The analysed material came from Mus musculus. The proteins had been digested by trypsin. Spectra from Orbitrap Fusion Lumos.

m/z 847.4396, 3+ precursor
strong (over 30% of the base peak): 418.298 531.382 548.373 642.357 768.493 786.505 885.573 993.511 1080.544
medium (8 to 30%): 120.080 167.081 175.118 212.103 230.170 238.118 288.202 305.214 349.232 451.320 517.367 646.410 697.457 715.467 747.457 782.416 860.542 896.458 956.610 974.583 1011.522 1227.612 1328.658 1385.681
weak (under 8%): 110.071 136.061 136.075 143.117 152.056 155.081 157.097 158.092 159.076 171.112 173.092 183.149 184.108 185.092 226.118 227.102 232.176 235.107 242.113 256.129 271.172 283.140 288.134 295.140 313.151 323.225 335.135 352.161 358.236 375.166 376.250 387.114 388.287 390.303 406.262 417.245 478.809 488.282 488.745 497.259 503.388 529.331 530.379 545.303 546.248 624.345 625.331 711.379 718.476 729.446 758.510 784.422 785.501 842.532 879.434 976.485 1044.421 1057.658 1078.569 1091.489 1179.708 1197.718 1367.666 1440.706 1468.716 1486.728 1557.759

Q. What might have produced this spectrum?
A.
* (tmtpro)-LIPSAVATGTFSPNAS(ph)PGAEIR (0.99)

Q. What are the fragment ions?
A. 120.080 -> immonium F; 143.117 -> int AV-CO; 155.081 -> int PG; 157.097 -> int PS-CO; 158.092 -> y1-NH3; 159.076 -> int SA; 167.081 -> int PS-H2O; 171.112 -> int AV; 173.092 -> int AT; 175.118 -> y1; 184.108 -> int PN-CO; 185.092 -> int PS; 212.103 -> int PN; 226.118 -> int PGA; 235.107 -> int FS; 238.118 -> int PSA-H2O; 256.129 -> int PSA; 283.140 -> int PNA; 288.202 -> y2; 305.214 -> intact tag; 390.303 -> a1; 417.245 -> y3; 418.298 -> b1; 488.282 -> y4; 497.259 -> y10-H3PO4^2+; 503.388 -> a2; 531.382 -> b2; 545.303 -> y5; 546.248 -> y10^2+; 624.345 -> y6-H2O; 625.331 -> y6-NH3; 642.357 -> y6; 697.457 -> b4-H2O; 711.379 -> y7-H3PO4; 715.467 -> b4; 758.510 -> a5; 768.493 -> b5-H2O; 782.416 -> y8-H3PO4; 786.505 -> b5; 885.573 -> b6; 896.458 -> y9-H3PO4; 956.610 -> b7; 993.511 -> y10-H3PO4; 1057.658 -> b8; 1080.544 -> y11-H3PO4; 1091.489 -> y10; 1197.718 -> b10-H2O; 1227.612 -> y12-H3PO4; 1328.658 -> y13-H3PO4; 1385.681 -> y14-H3PO4; 1486.728 -> y15-H3PO4; 1557.759 -> y16-H3PO4

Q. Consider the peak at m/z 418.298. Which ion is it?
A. m/z 418.298 is labelled b1, which refers to the first residue (L), charge 1+.

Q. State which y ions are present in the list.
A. y1, y2, y3, y4, y5, y6 and y10.

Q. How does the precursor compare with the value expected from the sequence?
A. That is an error of -1.5 ppm, since the calculated m/z is 847.4409.

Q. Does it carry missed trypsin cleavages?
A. It has none.